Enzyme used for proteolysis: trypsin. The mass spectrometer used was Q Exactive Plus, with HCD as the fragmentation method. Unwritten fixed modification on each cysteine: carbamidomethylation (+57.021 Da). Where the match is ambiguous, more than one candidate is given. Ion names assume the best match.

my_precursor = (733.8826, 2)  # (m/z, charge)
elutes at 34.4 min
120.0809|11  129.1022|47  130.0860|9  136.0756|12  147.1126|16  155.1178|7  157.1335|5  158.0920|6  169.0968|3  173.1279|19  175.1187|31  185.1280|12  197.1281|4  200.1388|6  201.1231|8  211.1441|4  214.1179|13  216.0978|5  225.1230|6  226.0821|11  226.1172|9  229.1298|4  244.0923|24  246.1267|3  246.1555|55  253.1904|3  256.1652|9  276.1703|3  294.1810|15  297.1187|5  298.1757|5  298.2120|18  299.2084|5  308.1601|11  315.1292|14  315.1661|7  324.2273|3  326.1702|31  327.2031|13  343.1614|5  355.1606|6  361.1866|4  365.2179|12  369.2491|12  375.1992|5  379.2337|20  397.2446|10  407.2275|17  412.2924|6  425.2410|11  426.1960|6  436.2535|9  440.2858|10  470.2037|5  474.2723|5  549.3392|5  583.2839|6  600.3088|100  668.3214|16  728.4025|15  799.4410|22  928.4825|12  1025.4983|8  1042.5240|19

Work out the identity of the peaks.
600.3088 → y5
246.1555 → y2
175.1187 → y1
326.1702 → b3
244.0923 → internal-NE
799.4410 → y7
173.1279 → internal-TV-CO
1042.5240 → y9
407.2275 → b4-H2O
668.3214 → b6
728.4025 → y6
315.1292 → internal-NEA
214.1179 → internal-VN
928.4825 → y8
226.0821 → internal-NE-H2O
308.1601 → b3-H2O
425.2410 → b4
397.2446 → a4
226.1172 → internal-PQ
201.1231 → internal-TV
1025.4983 → y9-NH3
315.1661 → internal-TVN
225.1230 → b2
583.2839 → y5-NH3
200.1388 → internal-AK
158.0920 → y1-NH3
355.1606 → internal-PQE
426.1960 → internal-PQEA
375.1992 → y3
298.1757 → a3
216.0978 → internal-NE-CO
343.1614 → internal-VNE
297.1187 → internal-NEA-H2O
197.1281 → a2
229.1298 → y2-NH3

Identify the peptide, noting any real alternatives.
1. [Gln->pyro-Glu]-QLTVNEAKPQEAR: 99%

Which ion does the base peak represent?
The peak at m/z 600.3088 belongs to y5, i.e. the last 5 residues (PQEAR), charge 1+.